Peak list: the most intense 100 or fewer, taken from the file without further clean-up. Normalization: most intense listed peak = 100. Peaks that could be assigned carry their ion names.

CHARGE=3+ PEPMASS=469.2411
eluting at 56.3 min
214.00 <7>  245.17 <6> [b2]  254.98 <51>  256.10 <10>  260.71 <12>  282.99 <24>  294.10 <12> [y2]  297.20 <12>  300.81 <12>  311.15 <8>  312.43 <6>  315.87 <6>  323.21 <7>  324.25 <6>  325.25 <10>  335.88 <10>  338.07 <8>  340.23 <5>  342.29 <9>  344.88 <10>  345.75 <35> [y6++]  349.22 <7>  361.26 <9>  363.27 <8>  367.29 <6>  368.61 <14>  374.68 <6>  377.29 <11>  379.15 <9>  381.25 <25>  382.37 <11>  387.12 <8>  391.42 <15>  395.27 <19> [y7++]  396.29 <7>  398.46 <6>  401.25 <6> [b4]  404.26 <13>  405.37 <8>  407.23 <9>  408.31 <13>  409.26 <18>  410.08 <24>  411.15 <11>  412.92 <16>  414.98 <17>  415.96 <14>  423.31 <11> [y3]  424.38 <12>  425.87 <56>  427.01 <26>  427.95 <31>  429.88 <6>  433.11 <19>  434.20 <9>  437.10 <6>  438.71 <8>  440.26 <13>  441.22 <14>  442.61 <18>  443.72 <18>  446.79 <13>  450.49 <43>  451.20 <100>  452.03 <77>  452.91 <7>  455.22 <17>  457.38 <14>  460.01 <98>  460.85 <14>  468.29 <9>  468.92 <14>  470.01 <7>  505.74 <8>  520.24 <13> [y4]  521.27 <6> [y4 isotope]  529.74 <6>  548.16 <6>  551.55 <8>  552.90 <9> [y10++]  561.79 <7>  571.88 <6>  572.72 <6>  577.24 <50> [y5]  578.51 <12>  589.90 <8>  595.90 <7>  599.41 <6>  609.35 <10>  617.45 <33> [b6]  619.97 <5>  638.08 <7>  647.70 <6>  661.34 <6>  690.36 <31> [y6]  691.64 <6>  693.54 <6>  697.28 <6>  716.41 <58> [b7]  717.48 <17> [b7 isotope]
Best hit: FPGVDTVLGPEM(+15.99)K
Reliability: confident
Modifications: oxidation on M12; Formula: C63H100N14O20S; Explained intensity: 19%; Bonds covered: 9 of 12; Order taken from the database: F1-P2, D5-T6, M12-K13

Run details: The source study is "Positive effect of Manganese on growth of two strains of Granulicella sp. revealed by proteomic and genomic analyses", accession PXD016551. The sample was prepared from Granulicella sp. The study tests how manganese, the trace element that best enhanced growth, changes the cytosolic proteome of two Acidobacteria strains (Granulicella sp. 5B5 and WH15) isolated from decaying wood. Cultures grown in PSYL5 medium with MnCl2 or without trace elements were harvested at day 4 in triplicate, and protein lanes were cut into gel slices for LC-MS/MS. Sample conditions: strain: WH15; genome: CP042596; material: cells (cytosolic protein extract); time: day 4 of growth; medium: PSYL5 medium. The peptides result from digestion with trypsin. The peptide ions were fragmented by CID; the mass spectrometer was LTQ Orbitrap Velos. The fragment scans are low resolution (about ±0.5 m/z).